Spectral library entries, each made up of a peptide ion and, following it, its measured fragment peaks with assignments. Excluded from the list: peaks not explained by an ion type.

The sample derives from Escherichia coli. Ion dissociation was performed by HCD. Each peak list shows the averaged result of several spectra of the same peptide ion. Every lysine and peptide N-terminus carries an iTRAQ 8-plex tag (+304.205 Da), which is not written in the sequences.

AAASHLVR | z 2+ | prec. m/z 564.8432
110.072	999	imm H
158.093	105	y1-NH3
175.120	996	y1
274.189	115	y2
305.210	350	intact tag
362.705	141	b5-H2O++
371.711	469	b5++
376.248	641	b1
428.254	180	b6++
447.286	208	b2
518.323	168	b3
524.333	96	y4
587.344	115	b4-H2O
605.356	303	b4
611.364	120	y5
682.404	212	y6
742.414	160	b5
753.441	576	y7
Confidence in the match: 0.99

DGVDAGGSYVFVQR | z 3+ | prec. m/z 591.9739
101.071	105	imm Q
136.076	999	imm Y
175.120	414	y1
286.151	153	y2-NH3
303.178	136	y2
305.210	274	intact tag
402.247	224	y3
420.238	315	b1
477.259	391	b2
549.316	676	y4
576.327	239	b3
577.321	119	b3 M+1
648.385	460	y5
691.355	579	b4
762.390	109	b5
811.449	199	y6
876.435	96	b7
945.454	180	b8-H2O
955.498	109	y8
963.463	103	b8
1012.519	155	y9
Confidence in the match: 0.99